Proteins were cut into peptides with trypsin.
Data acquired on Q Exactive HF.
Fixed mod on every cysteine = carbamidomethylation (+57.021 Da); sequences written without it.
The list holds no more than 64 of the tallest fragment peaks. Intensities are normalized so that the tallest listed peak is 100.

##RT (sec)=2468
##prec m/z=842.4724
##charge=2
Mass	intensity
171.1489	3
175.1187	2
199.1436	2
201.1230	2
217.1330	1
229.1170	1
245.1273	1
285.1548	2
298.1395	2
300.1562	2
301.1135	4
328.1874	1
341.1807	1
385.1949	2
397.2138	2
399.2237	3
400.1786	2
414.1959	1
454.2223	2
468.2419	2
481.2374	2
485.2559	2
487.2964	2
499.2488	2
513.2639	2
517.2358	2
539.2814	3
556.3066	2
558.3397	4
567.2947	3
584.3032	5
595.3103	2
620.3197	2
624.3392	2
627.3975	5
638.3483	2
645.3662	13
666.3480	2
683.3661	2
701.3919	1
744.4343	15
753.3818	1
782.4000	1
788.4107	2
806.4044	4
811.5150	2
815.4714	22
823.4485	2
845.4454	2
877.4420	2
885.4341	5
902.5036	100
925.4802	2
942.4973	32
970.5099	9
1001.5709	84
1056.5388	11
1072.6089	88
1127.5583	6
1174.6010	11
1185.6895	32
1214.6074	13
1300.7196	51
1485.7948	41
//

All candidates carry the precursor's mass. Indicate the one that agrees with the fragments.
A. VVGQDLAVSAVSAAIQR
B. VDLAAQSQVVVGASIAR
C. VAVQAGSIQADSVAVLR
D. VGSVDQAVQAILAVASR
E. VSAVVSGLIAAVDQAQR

(A)
Matched b and y ions stand at 15 for A, 3 for B, 2 for C, 1 for D and 1 for E.

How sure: 99%
Peak annotations: 902.5036 is y9, 1072.6089 is y11, 1001.5709 is y10, 1300.7196 is y13, 1485.7948 is y15, 1185.6895 is y12, 815.4714 is y8, 744.4343 is y7, 645.3662 is y6, 301.1135 is int GQD, 558.3397 is y5, 399.2237 is int DLAV, 171.1489 is a2, 499.2488 is b5, 300.1562 is int DLA, 400.1786 is int VGQD, 199.1436 is b2, 683.3661 is b7, 487.2964 is y4, 666.3480 is b7-17, 595.3103 is b6-17, 481.2374 is b5-18, 201.1230 is int DL-28, 285.1548 is int VGQ, 175.1187 is y1, 229.1170 is int DL, 414.1959 is int GQDL